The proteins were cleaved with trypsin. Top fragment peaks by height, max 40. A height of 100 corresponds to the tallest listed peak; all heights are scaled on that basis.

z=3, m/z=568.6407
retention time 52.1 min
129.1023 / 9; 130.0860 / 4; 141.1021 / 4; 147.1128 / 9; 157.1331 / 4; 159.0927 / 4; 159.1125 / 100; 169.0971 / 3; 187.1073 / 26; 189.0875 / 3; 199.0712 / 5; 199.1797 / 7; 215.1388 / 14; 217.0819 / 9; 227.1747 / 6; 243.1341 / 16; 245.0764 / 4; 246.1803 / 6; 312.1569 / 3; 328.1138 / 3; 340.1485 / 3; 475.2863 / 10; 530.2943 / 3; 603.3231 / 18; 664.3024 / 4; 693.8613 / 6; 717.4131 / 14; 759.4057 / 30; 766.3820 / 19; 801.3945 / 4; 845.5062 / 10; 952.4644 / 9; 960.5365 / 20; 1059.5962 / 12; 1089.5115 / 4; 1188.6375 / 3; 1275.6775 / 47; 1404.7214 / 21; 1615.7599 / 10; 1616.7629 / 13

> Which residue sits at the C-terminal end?
Lysine, i.e. K.

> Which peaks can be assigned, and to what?
y(1) = 147.1128, y(2) = 246.1803, y(4) = 475.2863, y(6) = 717.4131, y(7) = 845.5062, y(8) = 960.5365, y(9) = 1059.5962, y(10) = 1188.6375, y(11) = 1275.6775, y(12) = 1404.7214, y(13)++ = 759.4057, b(2) = 187.1073, y(1)-H2O = 129.1023, y(1)-NH3 = 130.0860, y(12)-H2O++ = 693.8613, b(2)-H2O = 169.0971, a(2) = 159.1125, ES-CO internal = 189.0875, ES-H2O internal = 199.0712, LE-CO internal = 215.1388, ES internal = 217.0819, LE internal = 243.1341

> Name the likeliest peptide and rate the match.
SVLESEVDKLETQVK 0.99

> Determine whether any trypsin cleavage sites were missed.
The sequence shows 1: after K9.

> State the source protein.
Tropomyosin (SMACR_07536, A0A8S9A0W7), residues 51 to 65.